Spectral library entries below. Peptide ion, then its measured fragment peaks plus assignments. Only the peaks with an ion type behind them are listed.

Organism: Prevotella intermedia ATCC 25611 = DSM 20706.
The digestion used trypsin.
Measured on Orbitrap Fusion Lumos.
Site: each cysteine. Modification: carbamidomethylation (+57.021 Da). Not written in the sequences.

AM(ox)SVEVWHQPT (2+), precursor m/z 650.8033
110.07	165 immonium H
120.06	93 y1
155.08	306 b2-CH4SO
217.12	771 y2
219.08	1000 b2
242.11	167 b3-CH4SO
288.10	532 b3-H2O
306.11	483 b3
316.15	156 internal-SVE
327.17	236 y3-H2O
328.15	106 y3-NH3
345.18	156 y3
387.17	271 b4-H2O
415.22	88 internal-SVEV
452.20	633 internal-WHQ
482.24	356 y4
551.27	351 internal-VWHQ
552.26	176 internal-EVWH
569.29	120 b6-CH4SO
668.31	305 y5
767.38	161 y6
819.37	90 b7
896.42	398 y7
995.49	171 y8
1020.49	109 b9-CH4SO
1065.50	152 y9-NH3
1082.53	609 y9
1084.49	85 b9
P(correct): 99%

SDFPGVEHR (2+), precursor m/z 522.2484
110.07	245 immonium H
120.08	1000 immonium F
175.12	201 y1
203.07	146 b2
312.18	155 y2
347.68	642 y6++
421.22	103 y7++
441.22	104 y3
597.31	334 y5
694.36	731 y6
P(correct): 99%